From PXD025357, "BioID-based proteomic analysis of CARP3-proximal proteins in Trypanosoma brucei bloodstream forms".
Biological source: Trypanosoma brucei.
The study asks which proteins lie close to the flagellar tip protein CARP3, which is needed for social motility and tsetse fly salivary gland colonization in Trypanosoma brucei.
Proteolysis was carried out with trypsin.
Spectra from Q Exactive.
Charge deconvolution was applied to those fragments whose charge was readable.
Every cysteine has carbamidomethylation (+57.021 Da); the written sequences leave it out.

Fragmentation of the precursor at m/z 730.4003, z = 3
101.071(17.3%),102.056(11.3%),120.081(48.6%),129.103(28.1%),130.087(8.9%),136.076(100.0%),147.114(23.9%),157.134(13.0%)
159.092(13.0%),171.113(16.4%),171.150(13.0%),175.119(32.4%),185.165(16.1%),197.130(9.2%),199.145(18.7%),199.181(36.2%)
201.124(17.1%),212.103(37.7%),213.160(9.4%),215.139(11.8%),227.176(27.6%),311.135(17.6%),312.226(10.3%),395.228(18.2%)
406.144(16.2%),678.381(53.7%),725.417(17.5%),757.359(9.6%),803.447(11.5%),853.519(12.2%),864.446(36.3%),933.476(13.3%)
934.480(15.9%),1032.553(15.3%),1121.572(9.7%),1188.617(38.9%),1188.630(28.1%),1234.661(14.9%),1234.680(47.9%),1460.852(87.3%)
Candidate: EQAILGLLYPNLGEPSVFTK (prob. 90%)
PTMs: none
Precursor error: +0.5 ppm
Bonds covered: 6 of 19
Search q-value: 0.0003
Taxon: Trypanosoma brucei
Neutral mass: 2188.179 Da
Residues the ladder does not order: E1-L7, L8-Y9, P10-L12, G13-E14, P15-V17, F18-T19
Ions assigned: imm(Y) = 136.076, y6 = 678.381, imm(F) = 120.081, y8 = 864.446, y11 = 1188.630, y1-H2O = 129.103, y1 = 147.114, y3 = 395.228, b3-H2O = 311.135, b7 = 725.417, imm(Q) = 101.071, a1 = 102.056, y1-NH3 = 130.087